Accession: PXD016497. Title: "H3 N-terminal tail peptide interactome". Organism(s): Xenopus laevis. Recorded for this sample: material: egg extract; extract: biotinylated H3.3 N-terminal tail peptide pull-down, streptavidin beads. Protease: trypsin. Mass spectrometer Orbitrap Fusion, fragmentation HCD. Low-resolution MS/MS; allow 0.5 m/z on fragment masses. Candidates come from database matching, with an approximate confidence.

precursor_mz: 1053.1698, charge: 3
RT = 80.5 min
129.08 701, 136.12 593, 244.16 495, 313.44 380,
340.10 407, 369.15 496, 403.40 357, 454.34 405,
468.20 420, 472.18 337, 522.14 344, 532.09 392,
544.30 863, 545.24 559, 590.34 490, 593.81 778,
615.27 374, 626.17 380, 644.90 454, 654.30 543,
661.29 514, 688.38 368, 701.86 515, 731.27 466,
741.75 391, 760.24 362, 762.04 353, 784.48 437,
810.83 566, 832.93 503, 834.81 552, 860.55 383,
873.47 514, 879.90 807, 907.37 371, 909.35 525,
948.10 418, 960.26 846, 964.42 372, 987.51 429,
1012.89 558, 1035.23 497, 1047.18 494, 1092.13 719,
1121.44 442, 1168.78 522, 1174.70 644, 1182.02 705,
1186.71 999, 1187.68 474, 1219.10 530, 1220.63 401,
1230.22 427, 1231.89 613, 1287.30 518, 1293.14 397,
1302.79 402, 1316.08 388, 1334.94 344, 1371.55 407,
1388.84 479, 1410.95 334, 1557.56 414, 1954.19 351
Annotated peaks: 403.40 (y4), 532.09 (y5 +E), 661.29 (y6 +E), 760.24 (y7 +V), 873.47 (y8 +I), 960.26 (y9 +S), 1186.71 (y11 +PE), 369.15 (b4), 468.20 (b5 +V), 907.37 (b9), 454.34 (b9²⁺), 1121.44 (b11 +DV), 1035.23 (b20²⁺), 129.08 (y1-H2O), 1047.18 (p-H2O³⁺), 136.12 (immonium Y), 1187.68 (y11 isotope)
Candidates, best first:
1. SSGHVPDVQDVQGYISSQSPESIVEEAQGK | very likely, 90%
Molecular formula: C133H209N37O52 | Order not fixed by the main ion series: S1-H4, P6-Q9, D10-V11, Q12-S19, A27-K30